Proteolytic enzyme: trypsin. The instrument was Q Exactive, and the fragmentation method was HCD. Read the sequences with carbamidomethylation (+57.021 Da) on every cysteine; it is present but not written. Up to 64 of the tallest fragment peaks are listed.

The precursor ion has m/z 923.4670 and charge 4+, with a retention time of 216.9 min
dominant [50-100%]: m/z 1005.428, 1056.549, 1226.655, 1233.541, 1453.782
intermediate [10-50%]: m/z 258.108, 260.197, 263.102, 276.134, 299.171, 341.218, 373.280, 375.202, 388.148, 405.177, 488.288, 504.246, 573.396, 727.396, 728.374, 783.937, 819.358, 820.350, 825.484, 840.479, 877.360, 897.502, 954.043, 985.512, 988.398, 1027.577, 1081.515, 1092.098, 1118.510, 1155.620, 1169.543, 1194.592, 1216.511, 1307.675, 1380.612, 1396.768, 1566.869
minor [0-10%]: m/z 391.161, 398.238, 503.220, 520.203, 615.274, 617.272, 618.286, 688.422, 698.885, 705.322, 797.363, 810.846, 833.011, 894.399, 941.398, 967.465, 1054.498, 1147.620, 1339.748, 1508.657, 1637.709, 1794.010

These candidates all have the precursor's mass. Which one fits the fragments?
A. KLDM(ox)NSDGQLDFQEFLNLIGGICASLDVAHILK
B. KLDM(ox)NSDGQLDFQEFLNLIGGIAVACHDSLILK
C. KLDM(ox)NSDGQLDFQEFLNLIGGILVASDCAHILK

B fits best. How many b and y ions does each candidate match? 31 for A, 35 for B and 30 for C.

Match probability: 99%
Assignments: 258.108 -> internal-QE | 260.197 -> y2 | 263.102 -> internal-DF | 276.134 -> internal-FQ | 299.171 -> internal-GQL | 341.218 -> internal-LNL | 373.280 -> y3 | 375.202 -> internal-FLN | 388.148 -> internal-SDGQ | 391.161 -> internal-DFQ | 398.238 -> internal-NLIG | 405.177 -> internal-FQE | 488.288 -> internal-FLNL | 503.220 -> b9²⁺ | 504.246 -> b4 | 520.203 -> internal-DFQE | 573.396 -> y5 | 617.272 -> b11²⁺ | 618.286 -> b5 | 688.422 -> y6 | 698.885 -> y13²⁺ | 705.322 -> b6 | 727.396 -> y14²⁺ | 783.937 -> y15²⁺ | 810.846 -> b14-NH3²⁺ | 819.358 -> b14²⁺ | 820.350 -> b7 | 825.484 -> y7 | 840.479 -> y16²⁺ | 897.502 -> y17²⁺ | 954.043 -> y18²⁺ | 985.512 -> y8 | 988.398 -> b9-NH3 | 1005.428 -> b9 | 1027.577 -> y19²⁺ | 1056.549 -> y9 | 1092.098 -> y20²⁺ | 1118.510 -> b10 | 1147.620 -> y21-NH3²⁺ | 1155.620 -> y10 | 1169.543 -> b11-CH4SO | 1216.511 -> b11-NH3 | 1226.655 -> y11 | 1233.541 -> b11 | 1339.748 -> y12 | 1380.612 -> b12 | 1396.768 -> y13 | 1453.782 -> y14 | 1508.657 -> b13 | 1566.869 -> y15 | 1637.709 -> b14 | 1794.010 -> y17